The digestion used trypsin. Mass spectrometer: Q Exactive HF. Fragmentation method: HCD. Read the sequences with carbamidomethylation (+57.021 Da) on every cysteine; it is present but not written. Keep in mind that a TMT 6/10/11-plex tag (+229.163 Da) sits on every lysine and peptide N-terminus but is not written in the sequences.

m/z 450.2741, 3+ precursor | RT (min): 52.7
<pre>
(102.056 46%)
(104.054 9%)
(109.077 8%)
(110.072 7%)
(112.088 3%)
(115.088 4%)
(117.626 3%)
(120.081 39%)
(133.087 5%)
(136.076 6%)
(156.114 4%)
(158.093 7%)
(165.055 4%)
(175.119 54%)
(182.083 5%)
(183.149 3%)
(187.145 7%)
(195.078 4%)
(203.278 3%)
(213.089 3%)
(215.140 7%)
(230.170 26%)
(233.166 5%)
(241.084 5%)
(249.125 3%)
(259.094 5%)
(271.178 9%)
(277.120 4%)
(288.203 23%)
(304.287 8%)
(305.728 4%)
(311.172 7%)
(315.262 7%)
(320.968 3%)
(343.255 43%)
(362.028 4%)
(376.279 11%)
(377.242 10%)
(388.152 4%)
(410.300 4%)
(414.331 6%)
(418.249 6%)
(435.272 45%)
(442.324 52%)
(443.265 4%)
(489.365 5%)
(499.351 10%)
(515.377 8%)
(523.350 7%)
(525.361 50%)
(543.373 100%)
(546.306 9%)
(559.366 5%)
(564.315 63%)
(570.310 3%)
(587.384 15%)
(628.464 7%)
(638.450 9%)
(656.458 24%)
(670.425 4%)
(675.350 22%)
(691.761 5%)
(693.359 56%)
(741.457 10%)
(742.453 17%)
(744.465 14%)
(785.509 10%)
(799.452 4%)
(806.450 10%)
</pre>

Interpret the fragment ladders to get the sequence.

Precursor m/z 450.2741, charge 3+, neutral mass 1347.800 Da.

The y ions, taken from the C-terminus, build up from water plus a proton (19.018):
y1 175.119: +156.101 = R
y2 288.203: +113.084 = L/I
y3 435.272: +147.069 = F
y4 564.315: +129.043 = E
y5 693.359: +129.044 = E
y6 806.450: +113.091 = L/I
Last y ion to whole peptide (MH+): 542.36 = a gap of unknown composition

b series, read from the N-terminus, beginning at a proton (1.007):
b1 343.255: +342.248 = L/I with the terminal +229.16
b2 442.324: +99.069 = V
b3 543.373: +101.049 = T
b4 656.458: +113.085 = L/I
b5 785.509: +129.051 = E

Calculated mass 1347.796 Da; matched peptide LVTLEEFLR. The mass differences alone cannot distinguish L from I.

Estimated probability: 99%
Peak annotations: b3 = 543.373, y4 = 564.315, y5 = 693.359, y1 = 175.119, b2 = 442.324, b3-H2O = 525.361, imm(E) = 102.056, y3 = 435.272, b1 = 343.255, imm(F) = 120.081, tag ion = 230.170, b4 = 656.458, y2 = 288.203, y5-H2O = 675.350, y6 = 806.450, b5 = 785.509, y4-H2O = 546.306, y2-NH3 = 271.178, b4-H2O = 638.450, a3 = 515.377, TL internal = 215.140, y1-NH3 = 158.093, a1 = 315.262, TL-CO internal = 187.145, a4 = 628.464, a2 = 414.331, y3-NH3 = 418.249, EE-H2O internal = 241.084, EE internal = 259.094, EF internal = 277.120, imm(R-NH3) = 112.088, EF-CO internal = 249.125